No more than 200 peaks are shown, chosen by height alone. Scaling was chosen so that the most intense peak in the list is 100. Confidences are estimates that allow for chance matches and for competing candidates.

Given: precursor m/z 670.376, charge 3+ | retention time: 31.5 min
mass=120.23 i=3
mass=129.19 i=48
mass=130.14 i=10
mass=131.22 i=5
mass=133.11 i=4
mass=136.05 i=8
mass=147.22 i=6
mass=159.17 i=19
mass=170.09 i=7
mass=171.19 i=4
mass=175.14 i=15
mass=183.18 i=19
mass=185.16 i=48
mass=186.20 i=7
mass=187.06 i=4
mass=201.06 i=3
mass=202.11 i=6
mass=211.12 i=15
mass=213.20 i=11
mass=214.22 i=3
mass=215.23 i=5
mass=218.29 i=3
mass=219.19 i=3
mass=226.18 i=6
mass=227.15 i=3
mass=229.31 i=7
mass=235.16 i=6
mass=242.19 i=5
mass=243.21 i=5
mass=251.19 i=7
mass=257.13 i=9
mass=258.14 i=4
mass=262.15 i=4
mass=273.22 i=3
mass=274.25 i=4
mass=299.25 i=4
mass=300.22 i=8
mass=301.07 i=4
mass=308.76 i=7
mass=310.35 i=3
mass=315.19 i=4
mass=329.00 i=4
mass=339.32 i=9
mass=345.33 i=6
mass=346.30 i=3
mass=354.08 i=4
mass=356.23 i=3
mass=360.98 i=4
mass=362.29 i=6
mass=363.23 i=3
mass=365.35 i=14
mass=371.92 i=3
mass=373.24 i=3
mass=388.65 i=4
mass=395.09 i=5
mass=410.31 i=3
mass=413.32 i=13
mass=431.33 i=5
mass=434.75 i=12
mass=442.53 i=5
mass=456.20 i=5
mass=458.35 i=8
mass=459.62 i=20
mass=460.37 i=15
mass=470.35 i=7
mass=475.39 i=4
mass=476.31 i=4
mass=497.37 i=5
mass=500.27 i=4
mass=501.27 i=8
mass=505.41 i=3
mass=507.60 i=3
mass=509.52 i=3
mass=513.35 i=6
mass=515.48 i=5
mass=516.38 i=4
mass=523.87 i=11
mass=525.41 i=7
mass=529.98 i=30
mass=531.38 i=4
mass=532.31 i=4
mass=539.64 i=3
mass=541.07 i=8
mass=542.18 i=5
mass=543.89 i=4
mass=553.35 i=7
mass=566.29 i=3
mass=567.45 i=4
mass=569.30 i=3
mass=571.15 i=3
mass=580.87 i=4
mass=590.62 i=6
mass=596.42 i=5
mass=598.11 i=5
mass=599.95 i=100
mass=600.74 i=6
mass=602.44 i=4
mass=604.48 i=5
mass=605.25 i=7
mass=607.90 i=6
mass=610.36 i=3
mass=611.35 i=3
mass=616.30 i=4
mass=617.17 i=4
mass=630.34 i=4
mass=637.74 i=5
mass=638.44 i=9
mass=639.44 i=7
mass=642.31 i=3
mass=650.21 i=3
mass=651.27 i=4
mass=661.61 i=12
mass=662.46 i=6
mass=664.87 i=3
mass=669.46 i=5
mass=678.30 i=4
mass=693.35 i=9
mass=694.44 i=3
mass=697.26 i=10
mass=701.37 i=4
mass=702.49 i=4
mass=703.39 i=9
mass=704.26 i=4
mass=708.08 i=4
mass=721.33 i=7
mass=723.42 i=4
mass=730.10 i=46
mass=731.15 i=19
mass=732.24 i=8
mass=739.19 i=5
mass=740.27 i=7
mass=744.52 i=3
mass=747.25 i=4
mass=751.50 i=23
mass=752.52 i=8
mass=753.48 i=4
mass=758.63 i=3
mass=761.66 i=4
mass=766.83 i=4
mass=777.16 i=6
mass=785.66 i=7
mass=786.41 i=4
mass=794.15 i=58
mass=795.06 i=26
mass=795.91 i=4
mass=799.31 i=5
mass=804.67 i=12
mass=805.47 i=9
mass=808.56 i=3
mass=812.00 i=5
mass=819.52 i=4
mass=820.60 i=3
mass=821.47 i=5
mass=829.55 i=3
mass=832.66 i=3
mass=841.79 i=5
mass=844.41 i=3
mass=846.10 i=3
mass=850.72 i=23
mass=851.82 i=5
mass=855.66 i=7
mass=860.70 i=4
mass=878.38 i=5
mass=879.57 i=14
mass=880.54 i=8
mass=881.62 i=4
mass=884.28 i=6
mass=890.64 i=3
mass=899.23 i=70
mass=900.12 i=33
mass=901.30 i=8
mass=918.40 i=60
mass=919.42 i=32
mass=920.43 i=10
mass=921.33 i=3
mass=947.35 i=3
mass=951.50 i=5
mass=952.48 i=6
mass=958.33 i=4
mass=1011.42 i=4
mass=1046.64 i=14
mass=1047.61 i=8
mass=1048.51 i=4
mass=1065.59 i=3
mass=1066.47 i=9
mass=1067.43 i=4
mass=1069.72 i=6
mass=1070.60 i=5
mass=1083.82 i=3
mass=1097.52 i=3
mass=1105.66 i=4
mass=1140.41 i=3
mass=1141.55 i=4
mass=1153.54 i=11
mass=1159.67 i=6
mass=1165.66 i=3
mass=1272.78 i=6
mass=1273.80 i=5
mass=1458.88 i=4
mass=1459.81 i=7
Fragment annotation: 175.14 y1 +R, 693.35 y5, 821.47 y6 +Q, 918.40 y7 +P, 459.62 y7^2, 1046.64 y8 +K, 523.87 y8^2, 1159.67 y9 +L, 1272.78 y10 +L, 1458.88 y12 +GE, 730.10 y12^2, 794.15 y13^2 +K, 529.98 y13^3, 899.23 y15^2 +PL, 599.95 y15^3, 213.20 b2 +VI, 310.35 b3 +P, 185.16 a2, 850.72 y14^2 or b8, 694.44 y5 iso1, 919.42 y7 iso1, 1047.61 y8 iso1, 1273.80 y10 iso1
ID: VIPLKGELLKPQEEMER
Chance of being right: 0.99
Calculated monoisotopic mass: 2008.1027 Da
Bonds covered: 11 of 16
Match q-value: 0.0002
Observed mass: 2008.106 Da

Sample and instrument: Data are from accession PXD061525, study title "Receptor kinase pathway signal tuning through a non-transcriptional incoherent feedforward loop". Material from Arabidopsis thaliana was analysed. Anti-GFP immunoprecipitation of MAKR5-GFP, SDS-PAGE, in-gel trypsin digestion (5 lane slices for shotgun, or MAKR5 band for phospho analysis); nano-LC C18 on an Orbitrap Fusion, DDA top speed, HCD, ion-trap MS2. Experimental condition: treatment: mock; material: seedlings; time: 2 h treatment; extract: anti-GFP immunoprecipitate, MAKR5 gel band 60-100 kDa. The digest was prepared with trypsin. What were the spectra measured on? Orbitrap Fusion. Expect fragment mass errors of up to 0.5 m/z.